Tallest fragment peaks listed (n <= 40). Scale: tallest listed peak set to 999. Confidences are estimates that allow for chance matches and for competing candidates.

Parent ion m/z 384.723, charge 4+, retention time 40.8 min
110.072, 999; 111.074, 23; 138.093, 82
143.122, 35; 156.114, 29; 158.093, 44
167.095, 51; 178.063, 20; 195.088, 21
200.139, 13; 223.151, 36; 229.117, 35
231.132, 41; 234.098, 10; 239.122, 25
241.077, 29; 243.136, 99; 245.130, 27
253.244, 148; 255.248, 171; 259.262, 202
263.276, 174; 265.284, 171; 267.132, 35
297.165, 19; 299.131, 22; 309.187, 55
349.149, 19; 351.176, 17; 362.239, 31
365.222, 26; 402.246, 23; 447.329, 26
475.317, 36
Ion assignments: {"imm H": 110.072, "imm H isotope": 111.074, "y1-NH3": 158.093, "internal GH": 195.088, "b1": 362.239, "y4": 402.246, "a2": 447.329, "b2": 475.317}
Assignment: (+304.21)-GLHQVTGHGGLR, 90%
Mods: a TMTpro tag on the N-terminus
Monoisotopic mass: 1534.8653 Da
Cleavages seen: 3 of 11
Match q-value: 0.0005
Order not shown by the fragments: H3-H8, G9-R12

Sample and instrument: Species sampled: Cricetulus griseus. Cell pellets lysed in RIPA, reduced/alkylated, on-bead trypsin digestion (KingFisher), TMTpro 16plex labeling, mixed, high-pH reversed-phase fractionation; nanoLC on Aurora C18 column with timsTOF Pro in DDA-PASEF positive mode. Sample conditions: run type: fraction series; strain: CHO-K1 GS; material: cells; extract: tryptic peptides, high pH reversed-phase fraction; fraction: fraction 3. Peptides were produced with trypsin as the protease. Which instrument? timsTOF Pro.